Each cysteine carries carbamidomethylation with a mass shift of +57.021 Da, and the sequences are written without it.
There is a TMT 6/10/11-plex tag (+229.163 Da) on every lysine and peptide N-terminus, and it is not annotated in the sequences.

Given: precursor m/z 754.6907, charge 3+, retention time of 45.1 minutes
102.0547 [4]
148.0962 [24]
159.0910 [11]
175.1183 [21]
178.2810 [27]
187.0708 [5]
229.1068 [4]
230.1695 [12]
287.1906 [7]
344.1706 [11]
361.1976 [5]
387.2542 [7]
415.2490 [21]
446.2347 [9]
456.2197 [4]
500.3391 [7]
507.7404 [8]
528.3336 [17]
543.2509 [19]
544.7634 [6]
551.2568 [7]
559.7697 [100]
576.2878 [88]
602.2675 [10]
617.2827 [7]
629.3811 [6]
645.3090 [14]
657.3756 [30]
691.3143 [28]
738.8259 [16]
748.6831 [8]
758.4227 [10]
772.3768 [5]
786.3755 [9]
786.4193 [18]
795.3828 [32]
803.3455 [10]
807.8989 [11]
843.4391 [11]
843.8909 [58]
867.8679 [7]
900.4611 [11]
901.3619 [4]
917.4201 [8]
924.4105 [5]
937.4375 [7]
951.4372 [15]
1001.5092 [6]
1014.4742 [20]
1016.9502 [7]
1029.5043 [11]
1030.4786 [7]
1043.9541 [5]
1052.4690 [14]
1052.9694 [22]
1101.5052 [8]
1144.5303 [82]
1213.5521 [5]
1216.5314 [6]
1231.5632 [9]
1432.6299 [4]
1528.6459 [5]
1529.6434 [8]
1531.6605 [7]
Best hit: GQLEEGGEDSPSRDSQWR
Confidence: 99%
Runners-up: -
Formula: C90[13C]4H145N28[15N]O36 | Precursor error: -0.4 ppm | Bond coverage: 14 of 17 | Protein match: Serpin family D member 1 (SERPIND1, A0A8I3PPY1) | Observed mass: 2261.050 Da | Order not fixed by the main ion series: P11-R13, S15-Q16
Peak assignments:
102.0547 [4] [imm. E]
148.0962 [24] [unassigned]
159.0910 [11] [imm. W]
175.1183 [21] [y1]
178.2810 [27] [unassigned]
187.0708 [5] [int(EG)]
229.1068 [4] [unassigned]
230.1695 [12] [intact tag]
287.1906 [7] [b1]
344.1706 [11] [y2-NH3]
361.1976 [5] [y2]
387.2542 [7] [a2]
415.2490 [21] [b2]
446.2347 [9] [unassigned]
456.2197 [4] [int(PSRD)]
500.3391 [7] [a3]
507.7404 [8] [y8-NH3^2+]
528.3336 [17] [b3]
543.2509 [19] [int(PSRDS)]
544.7634 [6] [unassigned]
551.2568 [7] [y9-NH3^2+]
559.7697 [100] [y9^2+]
576.2878 [88] [y4]
602.2675 [10] [unassigned]
617.2827 [7] [y10^2+]
629.3811 [6] [a4]
645.3090 [14] [unassigned]
657.3756 [30] [b4]
691.3143 [28] [y5]
738.8259 [16] [y13^2+]
748.6831 [8] [precursor-H2O^3+]
758.4227 [10] [a5]
772.3768 [5] [unassigned]
786.3755 [9] [b13^2+]
786.4193 [18] [b5]
795.3828 [32] [unassigned]
803.3455 [10] [y14^2+]
807.8989 [11] [unassigned]
843.4391 [11] [b6]
843.8909 [58] [b14^2+]
867.8679 [7] [y15^2+]
900.4611 [11] [b7]
901.3619 [4] [unassigned]
917.4201 [8] [y7-NH3]
924.4105 [5] [y16^2+]
937.4375 [7] [unassigned]
951.4372 [15] [b16^2+]
1001.5092 [6] [a8]
1014.4742 [20] [y8-NH3]
1016.9502 [7] [unassigned]
1029.5043 [11] [b8]
1030.4786 [7] [unassigned]
1043.9541 [5] [unassigned]
1052.4690 [14] [unassigned]
1052.9694 [22] [unassigned]
1101.5052 [8] [y9-NH3]
1144.5303 [82] [b9]
1213.5521 [5] [b10-H2O]
1216.5314 [6] [y10-NH3]
1231.5632 [9] [b10]
1432.6299 [4] [unassigned]
1528.6459 [5] [unassigned]
1529.6434 [8] [unassigned]
1531.6605 [7] [unassigned]

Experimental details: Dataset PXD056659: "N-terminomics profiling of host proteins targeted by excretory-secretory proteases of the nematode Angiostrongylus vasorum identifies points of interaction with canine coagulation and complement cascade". Species in the dataset: Canis lupus familiaris and Angiostrongylus vasorum. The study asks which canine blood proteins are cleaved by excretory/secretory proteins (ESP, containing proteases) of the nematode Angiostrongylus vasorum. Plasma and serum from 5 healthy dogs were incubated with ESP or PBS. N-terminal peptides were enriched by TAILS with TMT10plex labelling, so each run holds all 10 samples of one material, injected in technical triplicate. The sample: material: serum; health: healthy; tmt channels: Angiostrongylus vasorum ESP-treated and PBS control, 5 dogs each; extract: post-polymer N-terminal peptides (TAILS). Protease for the digest: trypsin. Peptides were fragmented with HCD and the spectra were recorded on Orbitrap Fusion Lumos.